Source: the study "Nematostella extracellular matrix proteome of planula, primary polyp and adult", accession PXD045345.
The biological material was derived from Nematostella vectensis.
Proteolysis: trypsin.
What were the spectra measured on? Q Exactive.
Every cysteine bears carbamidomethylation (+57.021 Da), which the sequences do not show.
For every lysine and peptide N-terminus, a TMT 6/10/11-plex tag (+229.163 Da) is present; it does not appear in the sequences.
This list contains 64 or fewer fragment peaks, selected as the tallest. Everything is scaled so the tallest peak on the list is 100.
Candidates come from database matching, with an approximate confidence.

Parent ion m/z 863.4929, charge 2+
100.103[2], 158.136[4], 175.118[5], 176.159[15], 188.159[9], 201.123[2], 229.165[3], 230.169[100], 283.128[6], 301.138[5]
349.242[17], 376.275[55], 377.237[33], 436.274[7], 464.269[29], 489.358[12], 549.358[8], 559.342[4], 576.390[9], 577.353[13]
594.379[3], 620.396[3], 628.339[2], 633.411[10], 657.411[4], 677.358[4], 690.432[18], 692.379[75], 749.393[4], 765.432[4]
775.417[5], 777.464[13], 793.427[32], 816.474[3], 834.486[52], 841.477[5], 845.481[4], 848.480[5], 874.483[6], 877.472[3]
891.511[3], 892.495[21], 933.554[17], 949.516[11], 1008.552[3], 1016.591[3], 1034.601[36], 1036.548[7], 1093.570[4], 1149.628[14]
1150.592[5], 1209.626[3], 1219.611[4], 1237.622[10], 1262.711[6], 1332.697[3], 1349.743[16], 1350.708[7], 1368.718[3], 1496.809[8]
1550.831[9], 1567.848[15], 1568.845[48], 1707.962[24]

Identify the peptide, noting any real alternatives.
FSLDTVGSGGSIK
Conf.: 0.99

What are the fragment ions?
201.123 internal SL
230.169 intact tag
349.242 a1
376.275 y1
377.237 b1
436.274 a2
464.269 b2
489.358 y2
549.358 a3
559.342 b3-H2O
576.390 y3
577.353 b3
633.411 y4
690.432 y5
692.379 b4
765.432 a5
775.417 b5-H2O
777.464 y6
793.427 b5
816.474 y7-H2O
834.486 y7
874.483 b6-H2O
892.495 b6
933.554 y8
949.516 b7
1008.552 a8
1016.591 y9-H2O
1034.601 y9
1036.548 b8
1093.570 b9
1149.628 y10
1150.592 b10
1209.626 a11
1219.611 b11-H2O
1237.622 b11
1262.711 y11
1332.697 b12-H2O
1349.743 y12
1350.708 b12

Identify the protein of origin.
Tudor domain-containing protein (NEMVEDRAFT_v1g246510, A7SP53), residues 2658 to 2670; it is shared, with other genes numbering 1.

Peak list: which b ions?
b1, b2, b3, b4, b5, b6, b7, b8, b9, b10, b11 and b12.

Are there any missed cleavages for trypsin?
Count: 0.

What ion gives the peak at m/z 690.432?
At m/z 690.432 the ion is y5, which denotes the last 5 residues (GGSIK), charge 1+.